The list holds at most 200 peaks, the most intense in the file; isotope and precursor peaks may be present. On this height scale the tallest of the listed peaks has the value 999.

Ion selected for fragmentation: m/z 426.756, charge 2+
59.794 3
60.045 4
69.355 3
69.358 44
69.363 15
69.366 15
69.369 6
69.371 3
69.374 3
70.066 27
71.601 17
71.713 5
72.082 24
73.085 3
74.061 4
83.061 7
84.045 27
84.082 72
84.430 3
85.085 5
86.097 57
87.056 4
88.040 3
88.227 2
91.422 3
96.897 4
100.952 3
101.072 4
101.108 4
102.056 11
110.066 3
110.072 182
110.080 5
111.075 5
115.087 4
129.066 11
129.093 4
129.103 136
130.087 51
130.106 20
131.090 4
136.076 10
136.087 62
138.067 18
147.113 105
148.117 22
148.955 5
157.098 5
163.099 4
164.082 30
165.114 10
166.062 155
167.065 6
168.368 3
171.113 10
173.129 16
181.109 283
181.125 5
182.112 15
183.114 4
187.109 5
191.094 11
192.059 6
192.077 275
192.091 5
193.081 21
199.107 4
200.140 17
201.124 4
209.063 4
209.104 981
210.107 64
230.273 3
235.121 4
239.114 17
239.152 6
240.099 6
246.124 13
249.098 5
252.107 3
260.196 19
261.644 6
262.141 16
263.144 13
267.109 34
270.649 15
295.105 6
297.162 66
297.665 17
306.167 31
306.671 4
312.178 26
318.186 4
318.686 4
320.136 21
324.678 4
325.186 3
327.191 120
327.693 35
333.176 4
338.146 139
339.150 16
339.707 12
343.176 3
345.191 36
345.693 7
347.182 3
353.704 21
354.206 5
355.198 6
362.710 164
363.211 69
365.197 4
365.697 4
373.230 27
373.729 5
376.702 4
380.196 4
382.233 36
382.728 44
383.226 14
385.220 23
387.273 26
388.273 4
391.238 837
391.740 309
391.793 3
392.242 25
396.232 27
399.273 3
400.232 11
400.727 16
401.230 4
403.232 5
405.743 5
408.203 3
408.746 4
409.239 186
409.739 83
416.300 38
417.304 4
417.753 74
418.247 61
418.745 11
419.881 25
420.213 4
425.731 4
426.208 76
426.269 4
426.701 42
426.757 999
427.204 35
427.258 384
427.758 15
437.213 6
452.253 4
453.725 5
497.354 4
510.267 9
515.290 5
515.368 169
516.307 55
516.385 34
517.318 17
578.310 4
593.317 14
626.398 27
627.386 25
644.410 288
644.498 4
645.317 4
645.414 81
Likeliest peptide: AHEVRIK (0.99)
PTMs: none
Formula: C37H65N13O10
Calculated monoisotopic mass: 851.4977 Da
Explained intensity: 73%
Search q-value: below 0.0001
Residues whose order the peaks leave open: none
Annotated peaks: 426.757 [parent++] | 209.104 [b2+] | 391.238 [y6++] | 427.258 [parent++ M+1] | 391.740 [y6++ M+1] | 644.410 [y5+] | 181.109 [a2+] | 110.072 [Imm-H] | 515.368 [y4+] | 338.146 [b3+] | 129.103 [y1-H2O+] | 147.113 [y1+] | 645.414 [y5+ M+1] | 417.753 [parent-H2O++] | 84.082 [Imm-K-NH3] | 297.162 [b5++] | 210.107 [b2+ M+1] | 418.247 [parent-NH3++] | 86.097 [Imm-L/I] | 130.087 [y1-NH3+] | 382.728 [y6-NH3++] | 416.300 [y3+] | 382.233 [y6-H2O++] | 345.191 [b6-NH3++] | 267.109 [HE internal] | 84.045 [Imm-E-H2O] | 626.398 [y5-H2O+] | 627.386 [y5-NH3+] | 392.242 [y6++ M+2] | 72.082 [Imm-V] | 385.220 [EVR internal] | 148.117 [y1+ M+1] | 320.136 [b3-H2O+] | 353.704 [b6++] | 130.106 [y1-H2O+ M+1] | 260.196 [y2+] | 297.665 [b5++ M+1] | 239.114 [HE-CO internal] | 339.150 [b3+ M+1] | 427.758 [parent++ M+2] | 182.112 [a2+ M+1] | 383.226 [y6-NH3++ M+1] | 593.317 [b5+] | 418.745 [parent-NH3++ M+1] | 191.094 [b2-H2O+] | 102.056 [Imm-E] | 345.693 [b6-NH3++ M+1] | 437.213 [b4+] | 111.075 [Imm-H M+1] | 249.098 [HE-H2O internal] | 85.085 [Imm-K-NH3 M+1] | 354.206 [b6++ M+1] | 497.354 [y4-H2O+] | 131.090 [y1-NH3+ M+1] | 101.108 [Imm-K] | 183.114 [a2+ M+2] | 417.304 [y3+ M+1] | 399.273 [y3-NH3+] | 73.085 [Imm-V M+1]

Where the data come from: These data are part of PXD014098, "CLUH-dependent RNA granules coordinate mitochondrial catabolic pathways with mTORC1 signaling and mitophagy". Organism of origin: Mus musculus. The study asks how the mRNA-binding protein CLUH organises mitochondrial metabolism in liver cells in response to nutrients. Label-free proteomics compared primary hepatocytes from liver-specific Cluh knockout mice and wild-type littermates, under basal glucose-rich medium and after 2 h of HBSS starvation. Sample details: material: primary hepatocytes; genotype: liver-specific Cluh knockout. The enzyme used for digestion was trypsin. The mass spectrometer used was Q Exactive, with HCD as the fragmentation method.